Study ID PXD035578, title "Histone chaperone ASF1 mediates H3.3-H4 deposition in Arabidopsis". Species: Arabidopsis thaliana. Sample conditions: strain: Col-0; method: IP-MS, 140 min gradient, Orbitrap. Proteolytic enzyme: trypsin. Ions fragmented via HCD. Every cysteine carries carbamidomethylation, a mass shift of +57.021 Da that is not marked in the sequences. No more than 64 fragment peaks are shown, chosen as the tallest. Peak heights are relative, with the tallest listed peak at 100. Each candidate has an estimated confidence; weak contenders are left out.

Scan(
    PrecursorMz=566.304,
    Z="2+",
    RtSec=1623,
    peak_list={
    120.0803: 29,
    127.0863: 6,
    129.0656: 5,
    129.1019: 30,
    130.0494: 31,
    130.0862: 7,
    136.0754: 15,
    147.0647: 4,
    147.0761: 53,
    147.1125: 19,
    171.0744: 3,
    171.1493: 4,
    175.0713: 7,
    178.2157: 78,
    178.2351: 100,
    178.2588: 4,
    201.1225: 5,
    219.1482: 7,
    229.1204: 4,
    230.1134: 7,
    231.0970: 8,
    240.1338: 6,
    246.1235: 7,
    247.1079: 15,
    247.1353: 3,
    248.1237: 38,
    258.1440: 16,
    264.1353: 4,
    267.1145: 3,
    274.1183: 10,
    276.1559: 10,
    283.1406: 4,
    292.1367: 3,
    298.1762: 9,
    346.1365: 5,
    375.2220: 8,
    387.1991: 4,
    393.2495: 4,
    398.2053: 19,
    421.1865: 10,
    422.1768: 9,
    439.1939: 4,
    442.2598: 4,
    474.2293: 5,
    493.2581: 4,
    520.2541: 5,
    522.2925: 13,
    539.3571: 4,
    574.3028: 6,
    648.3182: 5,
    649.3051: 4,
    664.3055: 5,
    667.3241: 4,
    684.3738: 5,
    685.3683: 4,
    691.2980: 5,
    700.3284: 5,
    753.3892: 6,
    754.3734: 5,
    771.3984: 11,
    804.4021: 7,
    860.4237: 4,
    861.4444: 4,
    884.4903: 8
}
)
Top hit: SSGNKPLSITQ
Match confidence: firm
Modified residues: none
Calculated monoisotopic mass: 1130.5932 Da
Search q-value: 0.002
Peptide ends: one end was not made by the enzyme
What each peak is:
129.0656,y1-H2O
130.0494,y1-NH3
147.0761,y1
175.0713,b2
230.1134,y2-H2O
231.0970,y2-NH3
248.1237,y2
298.1762,int(PLS)
346.1365,b4
387.1991,int(SGNK)
474.2293,b5
684.3738,b7
753.3892,b8-H2O
754.3734,b8-NH3
771.3984,b8
884.4903,b9